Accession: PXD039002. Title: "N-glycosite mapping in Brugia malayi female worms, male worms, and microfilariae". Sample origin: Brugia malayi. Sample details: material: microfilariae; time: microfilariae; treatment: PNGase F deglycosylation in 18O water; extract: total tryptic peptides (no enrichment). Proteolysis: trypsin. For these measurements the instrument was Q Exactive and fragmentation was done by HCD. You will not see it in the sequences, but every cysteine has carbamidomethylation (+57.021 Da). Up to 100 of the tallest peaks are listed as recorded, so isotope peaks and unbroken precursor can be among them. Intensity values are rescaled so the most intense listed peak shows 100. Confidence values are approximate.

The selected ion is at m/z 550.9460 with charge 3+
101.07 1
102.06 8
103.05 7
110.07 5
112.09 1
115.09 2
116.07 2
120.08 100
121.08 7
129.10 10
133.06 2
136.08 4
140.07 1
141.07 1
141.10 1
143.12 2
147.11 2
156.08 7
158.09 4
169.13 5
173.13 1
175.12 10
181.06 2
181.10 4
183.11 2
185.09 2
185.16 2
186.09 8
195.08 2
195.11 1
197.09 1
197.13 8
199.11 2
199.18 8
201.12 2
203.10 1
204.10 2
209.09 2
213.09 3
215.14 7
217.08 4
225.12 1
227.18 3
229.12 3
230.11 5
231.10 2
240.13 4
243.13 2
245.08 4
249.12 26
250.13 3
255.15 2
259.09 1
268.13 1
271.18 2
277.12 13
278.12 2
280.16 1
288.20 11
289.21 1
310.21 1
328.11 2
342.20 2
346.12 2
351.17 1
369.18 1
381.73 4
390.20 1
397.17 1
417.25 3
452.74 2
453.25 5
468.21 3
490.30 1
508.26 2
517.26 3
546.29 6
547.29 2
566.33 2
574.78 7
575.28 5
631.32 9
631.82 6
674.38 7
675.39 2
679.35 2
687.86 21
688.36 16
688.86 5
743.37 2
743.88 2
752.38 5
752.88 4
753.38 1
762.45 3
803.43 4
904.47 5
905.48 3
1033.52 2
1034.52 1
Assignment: FELLDETEKEELR
Conf.: 99%
Elemental formula: C72H115N17O27; Protein match: BMA-HMG-5, isoform a (bma-hmg-5, A0A0K0JTK4); Protein positions: 125-137; Species: Brugia malayi; Measured neutral mass: 1649.816 Da; Order not fixed by the main ion series: none
Fragment matches:
imm(E) 102.06
imm(R-17) 112.09
imm(F) 120.08
imm(F) M+1 121.08
y1-17 158.09
y1 175.12
internal LL-28 199.18
internal LD-28 201.12
internal ET-28 203.10
internal ET-18 213.09
internal EL-28 215.14
internal DE-28 217.08
internal EL-18 225.12
internal LL 227.18
internal LD 229.12
internal ET 231.10
internal EL 243.13
internal DE 245.08
a2 249.12
a2 M+1 250.13
internal EE 259.09
y2-17 271.18
b2 277.12
b2 M+1 278.12
y2 288.20
y2 M+1 289.21
internal DET-18 328.11
internal LLD 342.20
internal DET 346.12
b3 390.20
y3 417.25
y7^2+ 452.74
y8-18^2+ 508.26
y8^2+ 517.26
y4 546.29
y4 M+1 547.29
y9^2+ 574.78
y9^2+ M+1 575.28
y10^2+ 631.32
y10^2+ M+1 631.82
y5 674.38
y5 M+1 675.39
y11-17^2+ 679.35
y11^2+ 687.86
y11^2+ M+1 688.36
y11^2+ M+2 688.86
y12-18^2+ 743.37
y12-18^2+ M+1 743.88
y12^2+ 752.38
y12^2+ M+1 752.88
y12^2+ M+2 753.38
y6 803.43
y7 904.47
y7 M+1 905.48
y8 1033.52
y8 M+1 1034.52